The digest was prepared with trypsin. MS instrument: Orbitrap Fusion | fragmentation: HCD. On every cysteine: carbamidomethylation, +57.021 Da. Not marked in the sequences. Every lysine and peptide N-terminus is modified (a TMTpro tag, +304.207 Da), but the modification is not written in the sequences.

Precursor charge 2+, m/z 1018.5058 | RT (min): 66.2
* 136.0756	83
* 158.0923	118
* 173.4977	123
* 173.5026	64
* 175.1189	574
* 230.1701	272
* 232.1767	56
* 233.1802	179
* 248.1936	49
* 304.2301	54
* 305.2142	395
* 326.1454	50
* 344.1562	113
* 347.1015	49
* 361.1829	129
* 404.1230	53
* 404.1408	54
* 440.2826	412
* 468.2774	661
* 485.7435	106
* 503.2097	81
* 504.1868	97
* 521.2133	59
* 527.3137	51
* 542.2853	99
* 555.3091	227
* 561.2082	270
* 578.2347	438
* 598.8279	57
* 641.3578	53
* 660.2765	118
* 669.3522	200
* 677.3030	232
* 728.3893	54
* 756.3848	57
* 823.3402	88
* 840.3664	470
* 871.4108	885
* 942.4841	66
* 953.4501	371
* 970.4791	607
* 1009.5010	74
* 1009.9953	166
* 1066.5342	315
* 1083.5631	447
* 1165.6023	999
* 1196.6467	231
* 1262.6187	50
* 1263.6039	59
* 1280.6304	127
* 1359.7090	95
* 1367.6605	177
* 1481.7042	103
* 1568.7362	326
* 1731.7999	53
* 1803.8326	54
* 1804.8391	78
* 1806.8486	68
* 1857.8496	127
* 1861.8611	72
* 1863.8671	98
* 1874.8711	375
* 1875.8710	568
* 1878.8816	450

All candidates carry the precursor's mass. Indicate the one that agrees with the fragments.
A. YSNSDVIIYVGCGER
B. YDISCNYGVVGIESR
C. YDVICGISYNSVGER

A
b and y ions with a match: 22 for A, 4 for B and 5 for C.

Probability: 99%
Assigned peaks:
175.1189,y1 +R
361.1829,y3 +GE
521.2133,y4 +C
578.2347,y5 +G
677.3030,y6 +V
840.3664,y7 +Y
953.4501,y8 +I
1066.5342,y9 +I
1165.6023,y10 +V
1280.6304,y11 +D
1367.6605,y12 +S
1481.7042,y13 +N
1568.7362,y14 +S
468.2774,b1 +Y
555.3091,b2 +S
669.3522,b3 +N
756.3848,b4 +S
871.4108,b5 +D
970.4791,b6 +V
1083.5631,b7 +I
1196.6467,b8 +I
1359.7090,b9 +Y
158.0923,y1-17
344.1562,y3-17
504.1868,y4-17
561.2082,y5-17
660.2765,y6-17
823.3402,y7-17
1262.6187,y11-18
1263.6039,y11-17
440.2826,a1
527.3137,a2
641.3578,a3
728.3893,a4
942.4841,a6
1009.5010,parent-18^2
1009.9953,parent-17^2
347.1015,int CGE
404.1230,int GCGE
404.1408,int SNSD
136.0756,immonium Y
305.2142,tag ion